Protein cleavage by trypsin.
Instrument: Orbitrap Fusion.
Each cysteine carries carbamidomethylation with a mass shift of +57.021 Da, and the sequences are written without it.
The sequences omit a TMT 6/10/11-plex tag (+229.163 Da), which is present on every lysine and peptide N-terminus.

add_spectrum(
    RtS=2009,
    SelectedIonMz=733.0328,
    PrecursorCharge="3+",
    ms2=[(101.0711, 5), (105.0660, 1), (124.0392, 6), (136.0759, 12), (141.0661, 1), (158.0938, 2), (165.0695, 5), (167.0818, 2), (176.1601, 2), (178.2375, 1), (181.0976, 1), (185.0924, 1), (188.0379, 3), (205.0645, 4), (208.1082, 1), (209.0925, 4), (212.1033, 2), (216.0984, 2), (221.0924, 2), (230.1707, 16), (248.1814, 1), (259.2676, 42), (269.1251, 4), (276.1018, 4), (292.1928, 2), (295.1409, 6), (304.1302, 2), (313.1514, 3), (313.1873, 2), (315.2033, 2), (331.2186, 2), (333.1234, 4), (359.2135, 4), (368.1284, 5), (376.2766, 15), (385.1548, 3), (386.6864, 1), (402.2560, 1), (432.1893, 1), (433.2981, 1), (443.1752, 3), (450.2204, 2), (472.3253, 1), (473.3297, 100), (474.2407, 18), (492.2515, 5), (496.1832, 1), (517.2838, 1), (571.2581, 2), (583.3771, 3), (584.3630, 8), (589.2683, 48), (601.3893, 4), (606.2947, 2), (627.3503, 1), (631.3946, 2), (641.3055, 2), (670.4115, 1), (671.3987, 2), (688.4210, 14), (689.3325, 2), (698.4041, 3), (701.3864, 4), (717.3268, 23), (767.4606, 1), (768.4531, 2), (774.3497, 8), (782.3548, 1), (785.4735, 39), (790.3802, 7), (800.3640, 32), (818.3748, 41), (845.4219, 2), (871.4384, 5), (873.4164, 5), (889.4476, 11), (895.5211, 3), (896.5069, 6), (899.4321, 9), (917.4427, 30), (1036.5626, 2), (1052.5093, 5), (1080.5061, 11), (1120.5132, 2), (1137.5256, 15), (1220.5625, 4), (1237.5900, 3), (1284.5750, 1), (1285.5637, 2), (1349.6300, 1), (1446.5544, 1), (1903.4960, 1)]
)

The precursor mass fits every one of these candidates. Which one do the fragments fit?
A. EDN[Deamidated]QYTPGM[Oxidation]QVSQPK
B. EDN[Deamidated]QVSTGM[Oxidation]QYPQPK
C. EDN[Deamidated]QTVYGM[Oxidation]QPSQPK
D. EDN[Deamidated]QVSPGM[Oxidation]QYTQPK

Result: C, EDN[Deamidated]QTVYGM[Oxidation]QPSQPK. The b and y ions that match come to 8 for A, 7 for B, 14 for C and 7 for D.

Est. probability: 99%
Peak labels:
mz,ion
473.3297,y2
589.2683,b3
818.3748,b5
785.4735,y5
800.3640,b5-H2O
917.4427,b6
717.3268,b4
474.2407,b2
230.1707,intact tag
1137.5256,b8
376.2766,y1
688.4210,y4
136.0759,Imm-Y
889.4476,a6
1080.5061,b7
899.4321,b6-H2O
584.3630,y3-NH3
790.3802,a5
295.1409,int(QPS-H2O)
896.5069,y6-NH3
101.0711,Imm-Q
1052.5093,a7
368.1284,int(YGM[Oxidation])
333.1234,int(GM[Oxidation]Q)
359.2135,b1
205.0645,int(GM[Oxidation])
1220.5625,b9-CH4SO
276.1018,int(M[Oxidation]Q)
601.3893,y3
313.1514,int(QPS)
895.5211,y6-H2O
583.3771,y3-H2O
571.2581,b3-H2O
689.3325,a4
671.3987,y4-NH3
331.2186,a1
216.0984,int(SQ)
221.0924,int(YG)
768.4531,y5-NH3
167.0818,int(PS-H2O)
185.0924,int(PS)
767.4606,y5-H2O
1284.5750,b9
670.4115,y4-H2O
496.1832,int(YGM[Oxidation]Q)